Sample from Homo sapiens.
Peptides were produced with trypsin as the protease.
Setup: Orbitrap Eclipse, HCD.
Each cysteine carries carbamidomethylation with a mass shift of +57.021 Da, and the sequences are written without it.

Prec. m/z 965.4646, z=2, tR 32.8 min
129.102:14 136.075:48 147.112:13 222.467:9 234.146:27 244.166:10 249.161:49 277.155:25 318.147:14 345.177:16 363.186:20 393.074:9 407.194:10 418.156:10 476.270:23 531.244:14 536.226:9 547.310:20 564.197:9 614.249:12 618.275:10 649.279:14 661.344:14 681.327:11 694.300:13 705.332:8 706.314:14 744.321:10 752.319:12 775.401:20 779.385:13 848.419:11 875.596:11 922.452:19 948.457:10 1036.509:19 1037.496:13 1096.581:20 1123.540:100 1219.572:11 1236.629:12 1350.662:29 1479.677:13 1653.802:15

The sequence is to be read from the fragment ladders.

Neutral mass 1928.915 Da (precursor m/z 965.4646, 2+).

Reading the y ions from the C-terminus, with water plus a proton (19.018) as the start:
y1 147.112: +128.094 = K
y2 234.146: +87.034 = S
y3 363.186: +129.040 = E
y4 476.270: +113.084 = L/I
y5 547.310: +71.040 = A
y6 661.344: +114.034 = N
y7 775.401: +114.057 = N
y8 922.452: +147.051 = F
y9 1036.509: +114.057 = N
y10 1123.540: +87.031 = S
y11 1236.629: +113.089 = L/I
y12 1350.662: +114.033 = N
From the last y ion to the intact peptide (MH+): 579.26 = a gap, not read here

In the b series, reading runs from the N-terminus and begins at a proton (1.007):
b2 277.155: +276.148 = a gap that could be L/I + Y
b ion 694.300: +417.145 = a gap, not read here

Joining the ladders at b 277.155 and y 1350.662: 303.11 = a gap, not read here

From these steps alone: [276.148][303.11]NLSNFNNALESK. Mass does not tell L from I, so L stands for either.

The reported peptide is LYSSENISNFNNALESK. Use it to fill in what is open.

LY weighs 276.147, for the gap of 276.148.
SSE weighs 303.107, for the gap of 303.11.
Total: 1928.912 Da calculated, 1928.915 Da from the precursor.

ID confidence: confident
Ions assigned: 1123.540 is y_10, 249.161 is a_2, 136.075 is imm Y, 1350.662 is y_12, 234.146 is y_2, 277.155 is b_2, 476.270 is y_4, 775.401 is y_7, 363.186 is y_3, 547.310 is y_5, 922.452 is y_8, 1036.509 is y_9, 345.177 is y_3-H2O, 1653.802 is y_15, 661.344 is y_6, 129.102 is y_1-H2O, 147.112 is y_1, 694.300 is b_6, 1236.629 is y_11, 1219.572 is y_11-NH3, 418.156 is int SSEN